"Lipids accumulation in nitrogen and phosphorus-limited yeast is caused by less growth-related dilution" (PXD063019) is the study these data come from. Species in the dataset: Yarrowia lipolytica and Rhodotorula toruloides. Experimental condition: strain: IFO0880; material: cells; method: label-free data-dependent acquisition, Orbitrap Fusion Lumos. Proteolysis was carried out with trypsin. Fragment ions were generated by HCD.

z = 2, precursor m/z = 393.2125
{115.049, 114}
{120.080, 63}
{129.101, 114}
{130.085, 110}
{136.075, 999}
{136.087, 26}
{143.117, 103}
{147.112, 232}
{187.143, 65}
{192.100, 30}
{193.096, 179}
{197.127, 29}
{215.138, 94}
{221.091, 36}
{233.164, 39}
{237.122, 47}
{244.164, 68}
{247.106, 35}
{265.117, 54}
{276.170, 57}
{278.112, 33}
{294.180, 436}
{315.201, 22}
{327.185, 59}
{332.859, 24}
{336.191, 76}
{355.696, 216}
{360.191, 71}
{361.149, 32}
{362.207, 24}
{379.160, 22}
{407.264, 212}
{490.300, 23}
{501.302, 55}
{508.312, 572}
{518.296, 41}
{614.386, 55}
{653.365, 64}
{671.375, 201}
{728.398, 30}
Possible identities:
1. GGYTLFK (0.99)
Modified residues: none
Formula: C38H56N8O10
Mass error: -1.9 ppm
Matched intensity: 89%
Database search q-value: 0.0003
Peak identities: 115.05 is b2, 120.08 is immonium F, 129.10 is y1-H2O, 130.09 is y1-NH3, 136.08 is immonium Y, 147.11 is y1, 187.14 is int TL-CO, 193.10 is int GY-CO, 197.13 is int TL-H2O, 215.14 is int TL, 221.09 is int GY, 237.12 is int YT-CO, 247.11 is int YT-H2O, 265.12 is int YT, 276.17 is y2-H2O, 278.11 is b3, 294.18 is y2, 327.19 is y5-H2O 2+, 336.19 is y5 2+, 355.70 is y6-H2O 2+, 361.15 is b4-H2O, 362.21 is int TLF, 379.16 is b4, 407.26 is y3, 490.30 is y4-H2O, 508.31 is y4, 653.37 is y5-H2O, 671.38 is y5, 728.40 is y6